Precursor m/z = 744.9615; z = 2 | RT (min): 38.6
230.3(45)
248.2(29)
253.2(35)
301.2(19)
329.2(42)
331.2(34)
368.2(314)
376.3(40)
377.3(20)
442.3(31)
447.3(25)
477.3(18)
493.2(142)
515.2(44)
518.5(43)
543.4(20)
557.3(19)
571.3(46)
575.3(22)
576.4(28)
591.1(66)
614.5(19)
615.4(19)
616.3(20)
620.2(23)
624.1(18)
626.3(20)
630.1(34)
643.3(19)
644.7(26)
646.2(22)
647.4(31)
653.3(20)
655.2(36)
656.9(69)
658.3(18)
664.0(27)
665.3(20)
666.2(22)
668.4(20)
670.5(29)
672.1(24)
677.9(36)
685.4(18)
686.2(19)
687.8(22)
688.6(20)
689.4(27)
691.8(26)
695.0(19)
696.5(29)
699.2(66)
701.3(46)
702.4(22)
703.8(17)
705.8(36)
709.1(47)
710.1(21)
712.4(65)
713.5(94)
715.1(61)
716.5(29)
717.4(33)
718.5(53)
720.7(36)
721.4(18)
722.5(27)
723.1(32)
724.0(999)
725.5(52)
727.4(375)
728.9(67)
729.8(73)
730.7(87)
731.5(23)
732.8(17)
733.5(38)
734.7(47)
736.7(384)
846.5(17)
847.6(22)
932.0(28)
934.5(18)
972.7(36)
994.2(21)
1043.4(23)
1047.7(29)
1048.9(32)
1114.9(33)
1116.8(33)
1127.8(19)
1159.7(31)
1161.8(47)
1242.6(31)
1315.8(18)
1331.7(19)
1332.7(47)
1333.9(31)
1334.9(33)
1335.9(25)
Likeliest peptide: [TMT6plex]-VINSSAK[Acetyl]AAK[TMT6plex]
Estimated confidence: probable, 90%
Modified residues: a TMT 6/10/11-plex tag on the N-terminus, acetylation on K7 and a TMT 6/10/11-plex tag on K10
Molecular formula: C60[13C]8H119N15[15N]2O19
Intensity explained: 10%
Bond coverage: 6 of 9
Taxon: Homo sapiens
Measured neutral mass: 1487.908 Da
Peaks accounted for: y1 = 376.3 | y2 = 447.3 | y3 = 518.5 | y8 = 1047.7 | b1 = 329.2 | b2 = 442.3 | b5 = 730.7 | y4-H2O = 670.5 | b4-NH3 = 626.3 | b5-H2O = 712.4 | b5-NH3 = 713.5

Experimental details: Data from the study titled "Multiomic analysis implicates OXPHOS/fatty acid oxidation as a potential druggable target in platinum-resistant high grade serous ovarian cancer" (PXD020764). The sample is from Homo sapiens. Sample conditions: material: cells; health: high grade serous ovarian cancer; extract: acetyl-lysine peptide enrichment (acetylome); multiplexed conditions: cell line pairs (platinum-sensitive and resistant), carboplatin 8 h, 24 h or vehicle, plus bridge channel. The peptides result from digestion with trypsin. For these measurements the instrument was Orbitrap Fusion and fragmentation was done by CID. Fragment masses are of low resolution, good to about 0.5 m/z.